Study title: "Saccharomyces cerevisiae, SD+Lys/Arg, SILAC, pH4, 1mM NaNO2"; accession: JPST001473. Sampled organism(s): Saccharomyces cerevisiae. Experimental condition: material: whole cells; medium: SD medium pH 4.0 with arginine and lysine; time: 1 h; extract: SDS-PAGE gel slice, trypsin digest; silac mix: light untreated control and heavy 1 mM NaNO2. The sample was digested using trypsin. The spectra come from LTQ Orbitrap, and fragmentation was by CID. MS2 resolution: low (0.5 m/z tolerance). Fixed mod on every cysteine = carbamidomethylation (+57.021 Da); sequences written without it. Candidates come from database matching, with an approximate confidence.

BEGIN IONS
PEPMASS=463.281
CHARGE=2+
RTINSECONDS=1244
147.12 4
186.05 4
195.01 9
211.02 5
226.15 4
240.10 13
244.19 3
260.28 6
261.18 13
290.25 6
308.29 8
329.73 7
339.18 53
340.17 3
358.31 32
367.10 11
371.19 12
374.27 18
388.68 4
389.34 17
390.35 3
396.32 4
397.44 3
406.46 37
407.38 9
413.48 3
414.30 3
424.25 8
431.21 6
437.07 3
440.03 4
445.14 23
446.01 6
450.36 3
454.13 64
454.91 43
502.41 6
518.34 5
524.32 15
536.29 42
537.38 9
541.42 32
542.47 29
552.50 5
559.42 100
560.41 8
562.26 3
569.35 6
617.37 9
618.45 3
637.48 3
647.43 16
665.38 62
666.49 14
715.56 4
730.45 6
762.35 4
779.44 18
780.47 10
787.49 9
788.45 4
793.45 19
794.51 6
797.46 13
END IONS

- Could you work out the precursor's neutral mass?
  First m/z − 1.00728, then × 2: 924.547 Da.

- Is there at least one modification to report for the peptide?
  Modified: yes (cyclisation to pyroglutamate on the N-terminus).

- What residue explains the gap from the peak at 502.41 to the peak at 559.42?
  It works out to 57.01, which fits glycine (G) (residue mass 57.02).

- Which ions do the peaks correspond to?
  147.12: y1
261.18: y2
374.27: y3
502.41: y4
559.42: y5
329.73: y6^2+
715.56: y7
358.31: y7^2+
211.02: b2
367.10: b4
424.25: b5
665.38: b7
779.44: b8
244.19: y2-17
797.46: y8-17
647.43: b7-18
762.35: b8-17
240.10: a3
524.32: a6
454.13: precursor-18^2+
560.41: y5 13C
666.49: b7 13C
780.47: b8 13C

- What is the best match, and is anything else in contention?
  (-17.03)-QVGVGKLNK (confidence 99%)

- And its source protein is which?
  Small ribosomal subunit protein eS19A (RPS19A, P07280), residues 70 to 78 (not unique: other genes encoding it, 1).

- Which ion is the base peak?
  It is y5 at m/z 559.42: the last 5 residues (GKLNK), charge 1+.

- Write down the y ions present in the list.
  y1, y2, y3, y4, y5, y6 and y7.